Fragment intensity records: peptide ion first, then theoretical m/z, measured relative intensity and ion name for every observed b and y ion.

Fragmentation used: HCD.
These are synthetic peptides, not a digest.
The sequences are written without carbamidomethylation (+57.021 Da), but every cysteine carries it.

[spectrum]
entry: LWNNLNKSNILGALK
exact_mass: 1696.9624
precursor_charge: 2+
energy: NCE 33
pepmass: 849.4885
m/z,Intensity,Ion
147.113,89,y1
260.197,70,y2
300.171,99,b2
331.234,19,y3
388.255,70,y4
414.214,23,b3
501.340,51,y5
528.257,30,b4
641.341,24,b5
699.907,63,y13(2+)
728.466,15,y7
792.946,39,y14(2+)
815.499,100,y8
943.594,46,y9
1057.636,90,y10
1084.553,25,b9
1170.720,29,y11
1197.637,23,b10
1284.763,22,y12
1398.806,38,y13

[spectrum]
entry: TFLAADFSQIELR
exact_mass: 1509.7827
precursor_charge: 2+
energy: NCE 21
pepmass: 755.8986
m/z,Intensity,Ion
175.119,20,y1
249.123,100,b2
288.203,22,y2
362.207,83,b3
417.246,32,y3
433.245,51,b4
504.282,30,b5
530.330,27,y4
575.299,6,y10(2+)
619.309,27,b6
631.841,75,y11(2+)
658.388,19,y5
705.375,7,y12(2+)
745.420,59,y6
766.377,26,b7
892.489,53,y7
981.468,6,b9
1007.516,77,y8
1078.553,86,y9
1094.552,11,b10
1149.590,75,y10
1223.594,7,b11
1262.674,32,y11
1336.678,6,b12

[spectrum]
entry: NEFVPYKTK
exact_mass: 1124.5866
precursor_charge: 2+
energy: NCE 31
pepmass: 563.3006
m/z,Intensity,Ion
147.113,46,y1
244.093,30,b2
391.161,41,b3
636.372,100,y5
735.440,13,y6
882.508,16,y7

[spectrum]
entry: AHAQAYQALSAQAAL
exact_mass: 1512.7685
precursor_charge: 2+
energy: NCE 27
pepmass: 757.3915
m/z,Intensity,Ion
132.102,8,y1
203.139,17,y2
209.103,13,b2
274.176,11,y3
280.140,6,b3
385.683,6,b7(2+)
402.235,11,y4
408.199,10,b4
421.201,32,b8(2+)
473.272,4,y5
477.743,29,b9(2+)
479.236,15,b5
521.259,31,b10(2+)
556.778,12,b11(2+)
560.304,5,y6
620.807,31,b12(2+)
642.299,21,b6
656.326,100,b13(2+)
673.388,2,y7
691.844,8,b14(2+)
770.358,29,b7
841.395,55,b8
954.479,68,b9
1041.511,22,b10
1106.584,2,y11
1112.548,15,b11
1240.607,17,b12
1311.644,8,b13
1382.681,2,b14

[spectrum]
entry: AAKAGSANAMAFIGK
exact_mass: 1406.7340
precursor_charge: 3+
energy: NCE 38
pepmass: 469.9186
m/z,Intensity,Ion
143.081,10,b2
147.113,23,y1
204.134,100,y2
232.647,1,y4(2+)
271.176,5,b3
279.156,1,b7(2+)
317.218,57,y3
336.177,5,b8(2+)
342.214,12,b4
371.696,2,b9(2+)
399.235,5,b5
464.287,29,y4
486.267,15,b6
535.324,55,y5
557.304,22,b7
633.337,2,y13(2+)
666.364,18,y6
671.347,19,b8
737.401,8,y7
742.384,8,b9
851.444,1,y8

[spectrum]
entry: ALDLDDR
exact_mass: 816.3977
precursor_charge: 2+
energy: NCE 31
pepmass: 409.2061
m/z,Intensity,Ion
175.119,27,y1
185.128,19,b2
259.632,1,y4(2+)
290.146,62,y2
300.155,8,b3
317.146,1,y5(2+)
373.688,1,y6(2+)
405.173,13,y3
518.257,31,y4
633.284,100,y5
746.368,5,y6

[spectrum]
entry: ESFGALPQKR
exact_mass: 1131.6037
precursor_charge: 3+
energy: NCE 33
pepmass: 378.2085
m/z,Intensity,Ion
175.119,14,y1
217.082,1,b2
264.666,31,y4(2+)
303.214,6,y2
321.208,9,y5(2+)
356.727,1,y6(2+)
385.238,14,y7(2+)
431.272,10,y3
458.772,2,y8(2+)
528.325,100,y4
641.409,9,y5
712.446,5,y6
769.468,11,y7

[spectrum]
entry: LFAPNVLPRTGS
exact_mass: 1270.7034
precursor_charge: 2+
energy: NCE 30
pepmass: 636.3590
m/z,Intensity,Ion
261.160,78,b2
315.682,1,y6(2+)
332.197,14,b3
420.220,4,y4
422.238,1,y8(2+)
470.764,100,y9(2+)
506.283,16,y10(2+)
517.273,99,y5
630.357,62,y6
642.361,3,b6
729.425,35,y7
755.445,1,b7
843.468,35,y8
940.521,100,y9
1011.558,32,y10
1158.627,4,y11

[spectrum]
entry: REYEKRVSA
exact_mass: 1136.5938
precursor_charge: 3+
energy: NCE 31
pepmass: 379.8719
m/z,Intensity,Ion
177.087,26,y2
280.679,6,y5(2+)
286.151,100,b2
431.730,61,b6(2+)
432.257,44,y4
449.214,61,b3
524.780,10,b8(2+)
560.352,56,y5
578.257,30,b4
689.394,22,y6
706.352,11,b5

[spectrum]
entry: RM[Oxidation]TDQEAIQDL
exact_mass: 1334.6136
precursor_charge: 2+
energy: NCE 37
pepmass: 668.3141
m/z,Intensity,Ion
132.102,29,y1
247.129,20,y2
304.144,2,b2
324.642,5,b5(2+)
375.187,7,y3
389.163,19,b6(2+)
405.191,6,b3
424.682,4,b7(2+)
520.218,26,b4
648.277,29,b5
777.320,63,b6
848.357,100,b7
961.441,25,b8
1089.499,3,b9

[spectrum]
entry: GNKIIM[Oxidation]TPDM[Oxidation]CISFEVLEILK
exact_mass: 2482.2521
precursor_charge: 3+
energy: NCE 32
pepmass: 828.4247
m/z,Intensity,Ion
147.113,26,y1
260.197,29,y2
300.167,13,b3
373.281,18,y3
413.251,35,b4
502.324,17,y4
526.335,29,b5
615.408,23,y5
647.285,7,b11(2+)
673.370,25,b6
714.476,21,y6
774.418,23,b7
843.519,26,y7
855.428,14,y14(2+)
885.399,16,b15(2+)
986.498,11,b9
990.587,28,y8
1077.619,100,y9
1190.703,13,y10
1293.564,8,b11

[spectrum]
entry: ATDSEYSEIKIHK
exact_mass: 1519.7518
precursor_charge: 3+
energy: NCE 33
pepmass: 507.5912
m/z,Intensity,Ion
147.113,63,y1
173.092,62,b2
284.172,49,y2
288.119,4,b3
319.721,8,y5(2+)
397.256,26,y3
427.758,12,y7(2+)
509.290,50,y8(2+)
525.351,28,y4
573.811,25,y9(2+)
617.327,62,y10(2+)
638.435,21,y5
674.841,100,y11(2+)
725.365,31,y12(2+)
767.477,19,y6
854.509,56,y7
1017.573,31,y8
1146.615,5,y9

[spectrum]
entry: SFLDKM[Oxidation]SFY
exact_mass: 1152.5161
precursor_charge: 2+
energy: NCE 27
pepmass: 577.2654
m/z,Intensity,Ion
182.081,57,y1
235.108,70,b2
329.150,12,y2
348.192,7,b3
369.678,2,b6(2+)
413.194,6,b7(2+)
416.182,1,y3
460.215,21,y7(2+)
463.219,5,b4
486.728,3,b8(2+)
533.749,4,y8(2+)
563.217,4,y4
691.312,12,y5
738.349,26,b6
806.339,54,y6
825.381,33,b7
919.423,100,y7
972.450,41,b8